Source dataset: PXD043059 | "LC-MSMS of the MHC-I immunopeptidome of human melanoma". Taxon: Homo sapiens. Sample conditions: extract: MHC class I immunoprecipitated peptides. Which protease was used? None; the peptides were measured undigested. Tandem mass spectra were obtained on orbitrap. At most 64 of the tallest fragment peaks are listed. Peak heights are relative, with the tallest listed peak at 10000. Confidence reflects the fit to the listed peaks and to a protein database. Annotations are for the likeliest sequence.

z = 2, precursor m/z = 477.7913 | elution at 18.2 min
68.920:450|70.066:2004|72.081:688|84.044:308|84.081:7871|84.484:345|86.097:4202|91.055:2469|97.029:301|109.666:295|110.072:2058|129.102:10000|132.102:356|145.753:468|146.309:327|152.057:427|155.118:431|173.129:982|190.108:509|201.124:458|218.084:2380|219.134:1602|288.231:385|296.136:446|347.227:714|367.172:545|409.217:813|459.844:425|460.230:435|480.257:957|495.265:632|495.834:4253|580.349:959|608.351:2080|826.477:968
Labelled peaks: y1 +I = 132.102 | y2 +S = 219.134 | y3 +K = 347.227 | y8 = 826.477 | b5 = 495.265 | b6 +I = 608.351 | y2-H2O = 201.124 | y5-NH3 = 580.349 | internal ASH = 296.136 | internal AASH = 367.172 | internal ASHI = 409.217 | K-NH3 immonium = 84.081 | L/I immonium = 86.097 | H immonium = 110.072
What it could be:
1. KAASHIKSI 99%
Mods: none
Calculated mass: 953.5658 Da
Cleavages seen: 5 of 8
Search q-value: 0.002
Protein: Replication termination factor 2 (RTF2, Q9BY42)
Residues: 77-85
Organism: Homo sapiens
Precursor neutral mass: 953.568 Da
Residues the ladder does not order: A2-H5